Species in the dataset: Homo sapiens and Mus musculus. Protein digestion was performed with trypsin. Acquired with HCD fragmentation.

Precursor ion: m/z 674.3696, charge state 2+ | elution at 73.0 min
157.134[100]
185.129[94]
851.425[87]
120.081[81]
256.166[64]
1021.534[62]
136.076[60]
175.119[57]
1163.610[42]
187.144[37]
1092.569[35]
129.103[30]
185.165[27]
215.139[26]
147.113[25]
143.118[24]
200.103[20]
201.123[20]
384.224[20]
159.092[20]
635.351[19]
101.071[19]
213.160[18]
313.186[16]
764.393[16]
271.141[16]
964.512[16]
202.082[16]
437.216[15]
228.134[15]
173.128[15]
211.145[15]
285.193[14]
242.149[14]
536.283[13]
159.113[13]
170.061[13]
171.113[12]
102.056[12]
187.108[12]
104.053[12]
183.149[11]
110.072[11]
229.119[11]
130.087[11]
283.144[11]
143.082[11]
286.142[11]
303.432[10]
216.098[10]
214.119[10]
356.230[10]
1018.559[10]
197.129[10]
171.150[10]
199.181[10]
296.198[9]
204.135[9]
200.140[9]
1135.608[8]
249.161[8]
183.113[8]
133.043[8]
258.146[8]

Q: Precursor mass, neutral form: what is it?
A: 1346.725 Da, the result of (m/z minus 1.00728) times 2.

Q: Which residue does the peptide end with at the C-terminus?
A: R, that is, arginine.

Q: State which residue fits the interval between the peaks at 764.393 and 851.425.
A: The gap amounts to 87.032; the matching residue is serine (S) at residue mass 87.032.

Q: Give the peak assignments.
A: [(175.119, "y1"), (764.393, "y6"), (851.425, "y7"), (964.512, "y8"), (1021.534, "y9"), (1092.569, "y10"), (143.082, "b2"), (256.166, "b3"), (384.224, "b5"), (356.230, "a5"), (242.149, "internal LAG"), (258.146, "internal GLS"), (313.186, "internal ALAG"), (102.056, "E immonium"), (104.053, "M immonium")]

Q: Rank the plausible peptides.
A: AALAGLSLSLM[Oxidation]ER (secure)

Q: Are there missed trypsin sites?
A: None.